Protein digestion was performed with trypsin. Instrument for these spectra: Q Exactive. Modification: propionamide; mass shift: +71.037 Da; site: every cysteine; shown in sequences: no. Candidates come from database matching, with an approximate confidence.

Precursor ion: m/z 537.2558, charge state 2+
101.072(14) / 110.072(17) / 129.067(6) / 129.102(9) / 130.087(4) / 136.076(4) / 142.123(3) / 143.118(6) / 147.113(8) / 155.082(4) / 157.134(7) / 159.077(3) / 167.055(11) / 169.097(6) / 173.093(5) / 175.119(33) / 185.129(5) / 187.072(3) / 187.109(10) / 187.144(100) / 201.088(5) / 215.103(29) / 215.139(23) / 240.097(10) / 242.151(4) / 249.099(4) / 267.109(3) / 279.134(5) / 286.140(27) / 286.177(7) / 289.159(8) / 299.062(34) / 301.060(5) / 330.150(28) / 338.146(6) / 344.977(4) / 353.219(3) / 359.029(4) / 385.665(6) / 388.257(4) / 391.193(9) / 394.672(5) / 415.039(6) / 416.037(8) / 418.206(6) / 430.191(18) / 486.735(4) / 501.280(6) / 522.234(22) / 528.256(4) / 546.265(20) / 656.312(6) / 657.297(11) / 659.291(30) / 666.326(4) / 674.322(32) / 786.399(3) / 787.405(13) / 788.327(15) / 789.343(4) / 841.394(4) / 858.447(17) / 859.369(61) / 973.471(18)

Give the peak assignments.
* 187.144 = a2
* 859.369 = y7
* 175.119 = y1
* 659.291 = y5
* 330.150 = y5²⁺
* 215.139 = b2
* 522.234 = y4
* 430.191 = y7²⁺
* 110.072 = Imm-H
* 788.327 = y6
* 391.193 = y3
* 286.177 = b3
* 157.134 = int(IA-CO)
* 338.146 = int(AEH)
* 385.665 = y6-H2O²⁺
* 173.093 = int(AE-CO)
* 185.129 = int(IA)
* 394.672 = y6²⁺
* 201.088 = int(AE)
* 486.735 = y8²⁺
* 528.256 = prec-H2O²⁺
* 249.099 = int(EH-H2O)
* 267.109 = int(EH)

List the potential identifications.
TIAEHMTDR, probability 0.99
Probably mixed in: VDALQQENR [z=2] - b2 215.103, b3 286.140, y3 418.206, y4 546.265, y5 674.322, y6 787.405, y7 858.447, y8 973.471